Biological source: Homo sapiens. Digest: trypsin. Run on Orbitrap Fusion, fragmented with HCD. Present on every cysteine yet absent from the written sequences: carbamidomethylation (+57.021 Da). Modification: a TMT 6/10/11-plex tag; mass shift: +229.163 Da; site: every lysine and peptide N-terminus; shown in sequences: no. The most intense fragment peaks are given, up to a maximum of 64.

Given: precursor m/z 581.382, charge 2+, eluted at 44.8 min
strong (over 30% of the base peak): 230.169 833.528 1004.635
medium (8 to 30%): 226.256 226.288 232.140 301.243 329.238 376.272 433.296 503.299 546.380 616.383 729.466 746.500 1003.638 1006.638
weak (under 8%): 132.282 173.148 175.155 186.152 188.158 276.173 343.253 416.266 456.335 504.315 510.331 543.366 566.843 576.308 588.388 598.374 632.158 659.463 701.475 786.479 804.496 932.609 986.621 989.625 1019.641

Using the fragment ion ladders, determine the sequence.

The precursor sits at m/z 581.382 with charge 2+, so the neutral mass is 1160.749 Da.

Take water plus a proton (19.018) as the start and read the y series from the C-terminus:
y1 376.272: +357.254 = K(+229.16)
y2 433.296: +57.024 = G
y3 546.380: +113.084 = L/I
y4 659.463: +113.083 = L/I
y5 746.500: +87.037 = S
y6 833.528: +87.028 = S
Delta (MH+ - last y): 328.23 = V with the terminal +229.16

Take a proton (1.007) as the start and read the b series from the N-terminus:
b1 329.238: +328.231 = V with the terminal +229.16
b2 416.266: +87.028 = S
b3 503.299: +87.033 = S
b4 616.383: +113.084 = L/I
b5 729.466: +113.083 = L/I
b6 786.479: +57.013 = G
Interval from the last b ion to the full peptide (MH+ less H2O): 357.27 = K(+229.16)

Match = VSSLLGK, mass (calc.) = 1160.753 Da. Telling L from I takes more than these masses.

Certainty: near certain
Interpreted peaks: 376.27 -> y1; 433.30 -> y2; 546.38 -> y3; 659.46 -> y4; 746.50 -> y5; 833.53 -> y6; 329.24 -> b1; 416.27 -> b2; 503.30 -> b3; 616.38 -> b4; 729.47 -> b5; 786.48 -> b6; 598.37 -> b4-H2O; 301.24 -> a1; 588.39 -> a4; 701.48 -> a5; 230.17 -> tag ion